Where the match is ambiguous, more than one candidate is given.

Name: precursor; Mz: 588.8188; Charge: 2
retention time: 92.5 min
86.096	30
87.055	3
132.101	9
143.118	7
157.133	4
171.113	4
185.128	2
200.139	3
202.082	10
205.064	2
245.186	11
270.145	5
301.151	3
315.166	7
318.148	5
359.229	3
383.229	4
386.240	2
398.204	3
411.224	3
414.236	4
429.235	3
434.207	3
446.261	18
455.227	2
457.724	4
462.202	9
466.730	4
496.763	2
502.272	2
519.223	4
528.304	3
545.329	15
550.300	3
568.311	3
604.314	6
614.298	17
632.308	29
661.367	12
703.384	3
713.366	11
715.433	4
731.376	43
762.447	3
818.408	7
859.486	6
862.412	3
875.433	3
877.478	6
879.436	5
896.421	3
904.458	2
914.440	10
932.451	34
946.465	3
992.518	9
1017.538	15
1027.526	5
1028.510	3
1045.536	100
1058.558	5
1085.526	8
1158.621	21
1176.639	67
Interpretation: GLM[+15.9949]GSGIVSNLL (99%)
Calculated monoisotopic mass: 1175.6220 Da
Error: +0.9 ppm
Cleavages seen: 9 of 11
Source protein: Cytokine-like nuclear factor N-PAC (GLYR1, Q49A26)
Position in protein: 276-287
Measured neutral mass: 1175.623 Da
Peak annotations:
86.096	30 "immonium L/I"
87.055	3 "immonium N"
132.101	9 "y1"
143.118	7 "a2"
157.133	4 "unassigned"
171.113	4 "b2"
185.128	2 "unassigned"
200.139	3 "unassigned"
202.082	10 "internal-SN"
205.064	2 "internal-M[+15.9949]G"
245.186	11 "y2"
270.145	5 "unassigned"
301.151	3 "internal-VSN"
315.166	7 "internal-SNL"
318.148	5 "b3"
359.229	3 "y3"
383.229	4 "unassigned"
386.240	2 "unassigned"
398.204	3 "b5-CH4SO"
411.224	3 "unassigned"
414.236	4 "internal-IVSN"
429.235	3 "y4-NH3"
434.207	3 "a5"
446.261	18 "y4"
455.227	2 "b6-CH4SO"
457.724	4 "unassigned"
462.202	9 "b5"
466.730	4 "unassigned"
496.763	2 "unassigned"
502.272	2 "unassigned"
519.223	4 "b6"
528.304	3 "y5-NH3"
545.329	15 "y5"
550.300	3 "unassigned"
568.311	3 "b7-CH4SO"
604.314	6 "a7"
614.298	17 "b7-H2O"
632.308	29 "b7"
661.367	12 "unassigned"
703.384	3 "a8"
713.366	11 "b8-H2O"
715.433	4 "y7"
731.376	43 "b8"
762.447	3 "unassigned"
818.408	7 "b9"
859.486	6 "y9"
862.412	3 "unassigned"
875.433	3 "unassigned"
877.478	6 "unassigned"
879.436	5 "unassigned"
896.421	3 "unassigned"
904.458	2 "a10"
914.440	10 "b10-H2O"
932.451	34 "b10"
946.465	3 "unassigned"
992.518	9 "unassigned"
1017.538	15 "a11"
1027.526	5 "b11-H2O"
1028.510	3 "b11-NH3"
1045.536	100 "b11"
1058.558	5 "unassigned"
1085.526	8 "unassigned"
1158.621	21 "unassigned"
1176.639	67 "unassigned"

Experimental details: The analysed material came from Homo sapiens. Sample conditions: run type: fraction series; strain: SK-N-MC expressing HLA-A*02:01; material: cells; health: Ewing sarcoma; treatment: untreated; extract: HLA class I peptides (bb7.2 immunoprecipitation); fraction: 9. The spectra come from peptides that were not subjected to protease digestion. MS/MS acquired on Orbitrap Fusion.